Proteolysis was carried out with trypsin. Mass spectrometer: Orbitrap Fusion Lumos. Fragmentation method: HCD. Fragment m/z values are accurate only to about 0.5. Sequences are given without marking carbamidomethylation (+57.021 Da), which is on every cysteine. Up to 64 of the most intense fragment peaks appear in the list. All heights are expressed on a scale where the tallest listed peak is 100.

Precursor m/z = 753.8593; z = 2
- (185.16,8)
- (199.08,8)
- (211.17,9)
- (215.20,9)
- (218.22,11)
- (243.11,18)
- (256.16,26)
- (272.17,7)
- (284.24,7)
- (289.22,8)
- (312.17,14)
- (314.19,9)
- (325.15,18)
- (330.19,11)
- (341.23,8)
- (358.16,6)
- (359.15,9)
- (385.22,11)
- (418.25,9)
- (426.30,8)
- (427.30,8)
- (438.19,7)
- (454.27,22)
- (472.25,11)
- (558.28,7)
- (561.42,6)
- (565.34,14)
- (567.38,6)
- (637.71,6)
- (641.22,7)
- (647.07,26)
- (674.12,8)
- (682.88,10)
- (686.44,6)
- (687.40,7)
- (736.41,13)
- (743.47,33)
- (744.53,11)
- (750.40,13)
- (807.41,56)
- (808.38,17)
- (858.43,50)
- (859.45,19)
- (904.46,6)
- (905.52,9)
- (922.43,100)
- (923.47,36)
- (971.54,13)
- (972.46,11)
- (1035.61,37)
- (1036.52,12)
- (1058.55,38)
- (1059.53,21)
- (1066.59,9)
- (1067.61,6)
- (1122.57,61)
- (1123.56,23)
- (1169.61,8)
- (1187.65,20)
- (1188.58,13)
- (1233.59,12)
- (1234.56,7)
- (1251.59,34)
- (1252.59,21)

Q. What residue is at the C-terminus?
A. K = lysine.

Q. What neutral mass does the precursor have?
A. The neutral mass is 1505.704 Da, from (m/z − 1.00728) × 2.

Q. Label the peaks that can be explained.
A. 218.22 [y2 +AK] | 289.22 [y3 +A] | 418.25 [y4 +E] | 565.34 [y5 +M[Oxidation]] | 750.40 [y7 +GQ] | 807.41 [y8 +G] | 922.43 [y9 +D] | 1035.61 [y10 +I] | 1122.57 [y11 +S] | 1251.59 [y12 +E] | 682.88 [y13++ +I] | 256.16 [b3 +AAI] | 385.22 [b4 +E] | 472.25 [b5 +S] | 272.17 [y3-NH3] | 904.46 [y9-H2O] | 1233.59 [y12-H2O] | 454.27 [b5-H2O] | 567.38 [b6-H2O] | 808.38 [y8 isotope] | 923.47 [y9 isotope] | 1036.52 [y10 isotope] | 1123.56 [y11 isotope] | 1252.59 [y12 isotope]

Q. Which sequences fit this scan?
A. AAIESIDGGQM[Oxidation]EAAK
Chance of being right: 0.99